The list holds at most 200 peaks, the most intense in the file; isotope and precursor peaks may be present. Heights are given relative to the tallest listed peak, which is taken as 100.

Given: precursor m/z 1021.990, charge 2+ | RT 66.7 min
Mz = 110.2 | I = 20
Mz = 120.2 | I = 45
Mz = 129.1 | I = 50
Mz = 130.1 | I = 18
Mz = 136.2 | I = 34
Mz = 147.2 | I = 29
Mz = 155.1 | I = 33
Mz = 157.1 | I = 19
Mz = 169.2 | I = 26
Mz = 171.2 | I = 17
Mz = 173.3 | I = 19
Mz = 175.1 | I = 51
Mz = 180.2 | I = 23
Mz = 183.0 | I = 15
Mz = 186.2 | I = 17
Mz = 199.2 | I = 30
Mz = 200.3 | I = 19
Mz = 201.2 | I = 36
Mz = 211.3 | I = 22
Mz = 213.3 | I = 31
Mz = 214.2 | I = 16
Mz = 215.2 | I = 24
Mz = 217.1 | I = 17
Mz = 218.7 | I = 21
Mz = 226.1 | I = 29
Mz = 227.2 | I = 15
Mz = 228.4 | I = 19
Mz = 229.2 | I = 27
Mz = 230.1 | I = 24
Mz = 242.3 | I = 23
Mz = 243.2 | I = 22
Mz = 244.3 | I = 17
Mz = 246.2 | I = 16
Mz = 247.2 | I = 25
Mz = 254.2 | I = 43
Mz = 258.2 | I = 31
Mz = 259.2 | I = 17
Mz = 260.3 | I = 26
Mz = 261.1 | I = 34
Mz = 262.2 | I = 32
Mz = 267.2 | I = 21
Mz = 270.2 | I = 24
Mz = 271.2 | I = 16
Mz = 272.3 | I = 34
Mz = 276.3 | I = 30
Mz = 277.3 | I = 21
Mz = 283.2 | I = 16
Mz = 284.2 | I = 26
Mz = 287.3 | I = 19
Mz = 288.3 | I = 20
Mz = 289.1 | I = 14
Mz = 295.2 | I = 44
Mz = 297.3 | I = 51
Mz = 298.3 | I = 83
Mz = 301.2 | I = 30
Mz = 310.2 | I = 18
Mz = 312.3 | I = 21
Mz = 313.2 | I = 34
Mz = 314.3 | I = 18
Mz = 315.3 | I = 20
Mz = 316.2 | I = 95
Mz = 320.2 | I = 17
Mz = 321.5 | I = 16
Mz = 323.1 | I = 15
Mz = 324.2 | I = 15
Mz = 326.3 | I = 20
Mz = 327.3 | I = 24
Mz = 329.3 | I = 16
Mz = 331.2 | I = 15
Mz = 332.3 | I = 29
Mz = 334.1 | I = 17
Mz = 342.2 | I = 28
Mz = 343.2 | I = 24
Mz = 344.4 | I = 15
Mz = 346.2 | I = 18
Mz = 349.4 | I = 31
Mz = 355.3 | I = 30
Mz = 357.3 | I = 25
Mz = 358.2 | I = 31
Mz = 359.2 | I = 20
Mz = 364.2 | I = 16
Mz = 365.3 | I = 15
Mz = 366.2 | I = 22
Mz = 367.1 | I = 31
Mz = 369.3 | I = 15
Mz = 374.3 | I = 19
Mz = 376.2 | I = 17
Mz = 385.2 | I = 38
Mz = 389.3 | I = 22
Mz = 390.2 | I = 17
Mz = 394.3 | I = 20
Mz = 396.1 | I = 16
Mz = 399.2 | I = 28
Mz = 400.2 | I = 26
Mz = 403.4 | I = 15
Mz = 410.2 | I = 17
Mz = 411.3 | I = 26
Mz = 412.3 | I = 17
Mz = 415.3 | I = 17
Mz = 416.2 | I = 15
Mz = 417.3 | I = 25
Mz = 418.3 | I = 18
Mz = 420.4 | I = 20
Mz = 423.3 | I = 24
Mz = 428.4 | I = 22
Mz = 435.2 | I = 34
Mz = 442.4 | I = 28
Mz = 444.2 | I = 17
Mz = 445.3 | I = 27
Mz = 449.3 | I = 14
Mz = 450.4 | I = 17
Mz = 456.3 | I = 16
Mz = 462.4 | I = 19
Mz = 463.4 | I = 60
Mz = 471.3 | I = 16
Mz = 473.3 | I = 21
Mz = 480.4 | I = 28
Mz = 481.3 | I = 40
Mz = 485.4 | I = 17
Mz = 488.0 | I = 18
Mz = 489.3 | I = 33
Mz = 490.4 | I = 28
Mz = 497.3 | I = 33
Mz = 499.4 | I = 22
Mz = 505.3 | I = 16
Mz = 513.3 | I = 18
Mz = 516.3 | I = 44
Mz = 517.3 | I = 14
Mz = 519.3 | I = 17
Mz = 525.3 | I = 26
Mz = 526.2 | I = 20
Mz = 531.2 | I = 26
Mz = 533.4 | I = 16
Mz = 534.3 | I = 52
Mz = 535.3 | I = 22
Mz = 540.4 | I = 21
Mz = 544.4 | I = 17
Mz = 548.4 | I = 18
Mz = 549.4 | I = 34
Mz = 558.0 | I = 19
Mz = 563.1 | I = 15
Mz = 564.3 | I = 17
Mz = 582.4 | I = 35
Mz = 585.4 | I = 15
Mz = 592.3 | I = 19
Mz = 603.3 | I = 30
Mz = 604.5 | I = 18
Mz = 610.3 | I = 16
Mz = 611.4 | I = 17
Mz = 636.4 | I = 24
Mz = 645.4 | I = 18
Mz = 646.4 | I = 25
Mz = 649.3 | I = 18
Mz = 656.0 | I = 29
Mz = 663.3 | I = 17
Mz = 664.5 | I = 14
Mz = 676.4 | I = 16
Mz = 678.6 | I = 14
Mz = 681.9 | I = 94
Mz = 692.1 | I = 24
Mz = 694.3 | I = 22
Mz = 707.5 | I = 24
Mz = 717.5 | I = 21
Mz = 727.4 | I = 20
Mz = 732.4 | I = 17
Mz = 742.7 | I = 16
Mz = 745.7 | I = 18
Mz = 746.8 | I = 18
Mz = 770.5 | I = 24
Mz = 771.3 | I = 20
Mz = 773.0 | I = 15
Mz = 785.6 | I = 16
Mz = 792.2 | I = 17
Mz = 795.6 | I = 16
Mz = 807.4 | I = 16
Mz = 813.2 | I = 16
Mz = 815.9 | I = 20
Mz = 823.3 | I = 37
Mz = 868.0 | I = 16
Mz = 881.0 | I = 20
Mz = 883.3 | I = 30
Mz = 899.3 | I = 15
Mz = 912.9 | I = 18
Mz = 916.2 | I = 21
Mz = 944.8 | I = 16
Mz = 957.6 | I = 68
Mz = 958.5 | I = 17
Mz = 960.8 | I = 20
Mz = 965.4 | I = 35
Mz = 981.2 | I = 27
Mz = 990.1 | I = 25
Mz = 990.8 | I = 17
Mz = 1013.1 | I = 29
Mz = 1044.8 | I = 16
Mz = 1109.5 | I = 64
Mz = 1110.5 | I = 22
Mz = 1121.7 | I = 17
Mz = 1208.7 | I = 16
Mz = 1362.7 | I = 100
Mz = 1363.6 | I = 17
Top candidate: DTVFFAPGVSGGSNASSLSSR (99%)
Mods: none
Bond coverage: 14 of 20
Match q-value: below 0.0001
Interpreted peaks: 120.2 -> imm. F, 175.1 -> y1, 217.1 -> b2, 288.3 -> a3, 298.3 -> b3-H2O, 316.2 -> b3, 349.4 -> y3, 462.4 -> y4, 463.4 -> b4, 549.4 -> y5, 592.3 -> b5-H2O, 610.3 -> b5, 636.4 -> y6, 663.3 -> b6-H2O, 681.9 -> y15^2, 707.5 -> y7, 807.4 -> a8, 965.4 -> y10, 1013.1 -> prec-H2O^2, 1109.5 -> y12, 1110.5 -> y12+i, 1208.7 -> y13, 1362.7 -> y15, 1363.6 -> y15+i

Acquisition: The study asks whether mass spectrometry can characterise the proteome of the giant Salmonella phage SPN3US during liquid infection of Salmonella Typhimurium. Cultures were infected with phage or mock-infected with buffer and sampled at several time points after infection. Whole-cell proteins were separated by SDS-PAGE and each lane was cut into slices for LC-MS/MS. Sample details: organism: Salmonella enterica serovar Typhimurium; material: cells; medium: M9CA medium with glucose. Enzyme used for proteolysis: trypsin. The mass spectrometer used for acquisition was Orbitrap Fusion Lumos. MS2 resolution: low (0.5 m/z tolerance).